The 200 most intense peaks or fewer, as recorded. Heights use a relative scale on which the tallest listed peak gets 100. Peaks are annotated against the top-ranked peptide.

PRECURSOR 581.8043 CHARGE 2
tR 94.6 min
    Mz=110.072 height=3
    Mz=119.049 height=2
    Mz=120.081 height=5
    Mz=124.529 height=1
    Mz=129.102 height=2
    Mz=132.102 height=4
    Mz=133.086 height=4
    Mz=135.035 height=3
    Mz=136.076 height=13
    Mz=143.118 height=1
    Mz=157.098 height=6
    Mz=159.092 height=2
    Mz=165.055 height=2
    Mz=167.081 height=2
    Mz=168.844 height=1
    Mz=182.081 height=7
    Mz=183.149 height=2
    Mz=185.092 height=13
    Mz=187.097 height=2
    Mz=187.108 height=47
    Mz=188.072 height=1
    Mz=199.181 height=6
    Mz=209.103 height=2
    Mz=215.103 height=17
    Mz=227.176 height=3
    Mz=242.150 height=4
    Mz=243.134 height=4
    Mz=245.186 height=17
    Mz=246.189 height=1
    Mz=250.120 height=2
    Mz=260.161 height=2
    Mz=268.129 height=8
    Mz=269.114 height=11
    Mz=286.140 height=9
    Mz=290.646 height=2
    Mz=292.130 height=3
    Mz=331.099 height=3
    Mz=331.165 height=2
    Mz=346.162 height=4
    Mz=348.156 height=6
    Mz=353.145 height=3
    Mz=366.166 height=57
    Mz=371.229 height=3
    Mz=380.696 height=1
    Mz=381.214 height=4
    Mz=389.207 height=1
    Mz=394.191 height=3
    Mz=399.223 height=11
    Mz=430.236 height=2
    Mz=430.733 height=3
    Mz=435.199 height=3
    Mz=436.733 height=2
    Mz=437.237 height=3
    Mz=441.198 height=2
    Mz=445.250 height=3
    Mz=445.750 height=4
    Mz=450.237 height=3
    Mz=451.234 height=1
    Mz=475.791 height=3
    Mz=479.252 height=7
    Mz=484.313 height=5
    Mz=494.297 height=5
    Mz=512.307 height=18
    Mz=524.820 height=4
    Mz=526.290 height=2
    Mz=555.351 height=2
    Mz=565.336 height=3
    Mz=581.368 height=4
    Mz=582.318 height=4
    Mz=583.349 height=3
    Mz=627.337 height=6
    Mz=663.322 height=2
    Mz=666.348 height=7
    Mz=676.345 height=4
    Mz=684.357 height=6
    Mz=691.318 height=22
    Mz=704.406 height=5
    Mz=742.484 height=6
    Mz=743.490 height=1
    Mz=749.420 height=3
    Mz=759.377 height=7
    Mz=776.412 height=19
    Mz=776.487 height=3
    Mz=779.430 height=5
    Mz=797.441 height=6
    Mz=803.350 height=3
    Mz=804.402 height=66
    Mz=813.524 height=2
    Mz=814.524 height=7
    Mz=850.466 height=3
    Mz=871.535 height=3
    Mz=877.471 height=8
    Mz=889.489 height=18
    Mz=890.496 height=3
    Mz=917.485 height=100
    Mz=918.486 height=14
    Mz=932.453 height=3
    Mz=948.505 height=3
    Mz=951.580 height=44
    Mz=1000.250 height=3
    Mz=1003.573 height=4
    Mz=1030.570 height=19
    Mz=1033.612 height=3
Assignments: {"136.076": "imm(Y)", "182.081": "y1", "187.108": "a2", "215.103": "b2", "268.129": "b3-H2O", "269.114": "y2", "286.140": "b3", "348.156": "y3-H2O", "366.166": "y3", "399.223": "internal PSTL", "479.252": "y4", "512.307": "internal PSTLL", "666.348": "b7-H2O", "684.357": "b7", "779.430": "b8-H2O", "797.441": "b8", "877.471": "y8", "948.505": "y9"}
Best match: DVAPSTLLPSY
Estimated confidence: 0.99
Chemical formula: C53H83N11O18
Monoisotopic mass: 1161.5918 Da
Intensity explained: 30%
Backbone bonds with an ion: 6 of 10
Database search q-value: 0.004
Source protein: Coronin-7 (CORO7, P57737)
Position in protein: 728-738
Protein's organism: Homo sapiens
Residues the ladder does not order: D1-V2, P4-L7

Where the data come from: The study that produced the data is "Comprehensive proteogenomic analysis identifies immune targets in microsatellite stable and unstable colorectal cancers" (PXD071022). organism=Homo sapiens. Experimental condition: material: primary tumor tissue (colon); clinical group: colorectal adenocarcinoma; extract: HLA class I peptides (W6/32 immunoprecipitation). Sample preparation did not include digestion with a protease. Source instrument: Orbitrap Ascend.